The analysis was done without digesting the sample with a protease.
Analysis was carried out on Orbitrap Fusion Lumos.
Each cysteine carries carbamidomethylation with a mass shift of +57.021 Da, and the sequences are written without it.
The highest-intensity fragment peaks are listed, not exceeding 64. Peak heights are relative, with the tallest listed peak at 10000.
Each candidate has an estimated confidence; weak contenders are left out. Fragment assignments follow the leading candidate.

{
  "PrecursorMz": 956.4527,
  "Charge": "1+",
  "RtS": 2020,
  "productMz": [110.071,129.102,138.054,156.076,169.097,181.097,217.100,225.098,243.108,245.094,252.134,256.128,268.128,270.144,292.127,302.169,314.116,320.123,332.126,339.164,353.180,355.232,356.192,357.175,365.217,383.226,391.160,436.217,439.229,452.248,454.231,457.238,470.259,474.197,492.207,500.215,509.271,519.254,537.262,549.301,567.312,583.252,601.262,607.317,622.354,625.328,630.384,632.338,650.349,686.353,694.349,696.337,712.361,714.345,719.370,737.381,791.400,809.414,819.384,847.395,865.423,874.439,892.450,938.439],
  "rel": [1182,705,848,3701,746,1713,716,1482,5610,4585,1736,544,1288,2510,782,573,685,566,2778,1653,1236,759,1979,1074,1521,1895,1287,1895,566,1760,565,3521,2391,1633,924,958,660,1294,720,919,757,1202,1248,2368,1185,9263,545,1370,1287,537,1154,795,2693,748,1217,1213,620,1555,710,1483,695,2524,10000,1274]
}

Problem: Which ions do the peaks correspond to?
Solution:
110.07	immonium H
156.08	y1
169.10	int PA
181.10	b2-CH4SO
217.10	a2
225.10	y2-H2O
243.11	y2
245.09	b2
252.13	int PAT-H2O
256.13	int SPA
268.13	b3-CH4SO
270.14	int PAT
302.17	int TLS
332.13	b3
353.18	int PSPA
356.19	y3
357.18	int SPAT
383.23	int PATL
436.22	b5-CH4SO
439.23	y4-H2O
454.23	int PSPAT
457.24	y4
470.26	int PATLS
500.22	b5
537.26	b6-CH4SO
567.31	int PSPATL
583.25	b6-H2O
601.26	b6
607.32	y6-H2O
625.33	y6
650.35	b7-CH4SO
686.35	a7
694.35	y7-H2O
696.34	b7-H2O
712.36	y7
714.35	b7
737.38	b8-CH4SO
791.40	y8-H2O
809.41	y8
892.45	p-CH4SO
938.44	p-H2O

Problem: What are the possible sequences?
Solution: M(ox)PSPATLSH
Posterior probability: 99%

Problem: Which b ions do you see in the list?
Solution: b2, b3, b5, b6 and b7.

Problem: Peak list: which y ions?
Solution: y1, y2, y3, y4, y6, y7 and y8.

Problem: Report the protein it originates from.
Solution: Nuclear factor erythroid 2-related factor 2 (NFE2L2, Q16236, Homo sapiens), residues 299 to 307.